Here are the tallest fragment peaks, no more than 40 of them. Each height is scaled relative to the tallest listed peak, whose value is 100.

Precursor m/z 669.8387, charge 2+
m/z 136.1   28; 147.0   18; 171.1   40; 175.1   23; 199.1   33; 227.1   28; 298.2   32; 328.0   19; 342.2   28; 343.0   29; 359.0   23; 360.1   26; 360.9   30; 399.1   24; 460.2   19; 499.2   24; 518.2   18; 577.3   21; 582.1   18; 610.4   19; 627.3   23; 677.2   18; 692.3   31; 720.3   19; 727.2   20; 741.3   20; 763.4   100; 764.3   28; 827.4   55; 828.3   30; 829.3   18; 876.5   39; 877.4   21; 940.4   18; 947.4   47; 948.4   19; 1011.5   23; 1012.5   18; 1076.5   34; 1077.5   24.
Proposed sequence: TPEAITVM[+15.9949]GTFR 99%
Monoisotopic mass: 1337.6649 Da
Precursor error: -1.6 ppm
Share of listed intensity explained: 29%
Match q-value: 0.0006
From protein: Bile acid beta-glucosidase (Tery_3568, Q10YM2)
Protein positions: 784-795
Taxon: Trichodesmium erythraeum
Fragment matches: 171.1 (a2), 175.1 (y1), 199.1 (b2), 328.0 (b3), 399.1 (b4), 610.4 (y11-H2O++ or y5-NH3), 627.3 (y5), 827.4 (y7), 828.3 (y7 M+1), 940.4 (y8), 1011.5 (y9), 1012.5 (y9 M+1)

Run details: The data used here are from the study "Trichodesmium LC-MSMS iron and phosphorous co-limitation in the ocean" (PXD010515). The sample was prepared from Trichodesmium erythraeum IMS101. Sample conditions: strain: IMS101. Digested with trypsin. Spectra from Orbitrap Fusion. The fragment scans are low resolution (about ±0.5 m/z).